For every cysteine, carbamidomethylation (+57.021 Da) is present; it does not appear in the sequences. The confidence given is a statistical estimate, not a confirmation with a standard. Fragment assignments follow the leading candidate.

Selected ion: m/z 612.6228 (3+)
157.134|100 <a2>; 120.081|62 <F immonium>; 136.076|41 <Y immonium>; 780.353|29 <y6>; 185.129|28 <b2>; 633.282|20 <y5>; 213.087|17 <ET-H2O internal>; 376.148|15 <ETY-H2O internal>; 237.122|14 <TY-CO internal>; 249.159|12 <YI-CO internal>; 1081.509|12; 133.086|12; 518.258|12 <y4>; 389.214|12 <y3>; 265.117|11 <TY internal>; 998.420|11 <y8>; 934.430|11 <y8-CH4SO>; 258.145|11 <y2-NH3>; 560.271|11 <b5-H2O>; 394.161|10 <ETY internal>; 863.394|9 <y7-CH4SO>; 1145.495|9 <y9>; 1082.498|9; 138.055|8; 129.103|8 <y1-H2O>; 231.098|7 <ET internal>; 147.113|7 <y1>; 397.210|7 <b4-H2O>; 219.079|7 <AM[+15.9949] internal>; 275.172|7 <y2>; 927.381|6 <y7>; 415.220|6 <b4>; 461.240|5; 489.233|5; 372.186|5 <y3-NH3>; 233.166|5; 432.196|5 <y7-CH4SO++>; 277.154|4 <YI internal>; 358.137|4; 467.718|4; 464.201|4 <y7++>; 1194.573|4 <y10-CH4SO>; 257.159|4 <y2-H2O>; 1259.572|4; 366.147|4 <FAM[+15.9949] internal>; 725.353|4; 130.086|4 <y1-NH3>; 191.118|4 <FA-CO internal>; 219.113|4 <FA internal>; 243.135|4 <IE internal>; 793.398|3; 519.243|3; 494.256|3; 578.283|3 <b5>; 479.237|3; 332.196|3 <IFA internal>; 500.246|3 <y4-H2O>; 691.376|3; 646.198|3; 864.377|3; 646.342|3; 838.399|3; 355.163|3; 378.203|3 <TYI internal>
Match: AIETYIFAM[+15.9949]FDENQK
ID confidence: 99%
Next best: none
Elemental formula: C83H122N18O27S | Error: +1.0 ppm | Explained intensity: 84% | Bonds covered: 12 of 14 | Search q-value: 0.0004 | Neutral mass: 1834.847 Da | Residues the ladder does not order: A1-I2, E3-T4

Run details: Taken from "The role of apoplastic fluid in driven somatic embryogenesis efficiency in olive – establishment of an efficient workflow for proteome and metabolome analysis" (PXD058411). Species: Olea europaea subsp. europaea. Sample details: strain: cultivar Galega vulgar, embryogenic line; material: conditioned culture medium (secretome). Proteolytic enzyme: trypsin. For these measurements the instrument was Orbitrap Exploris 240.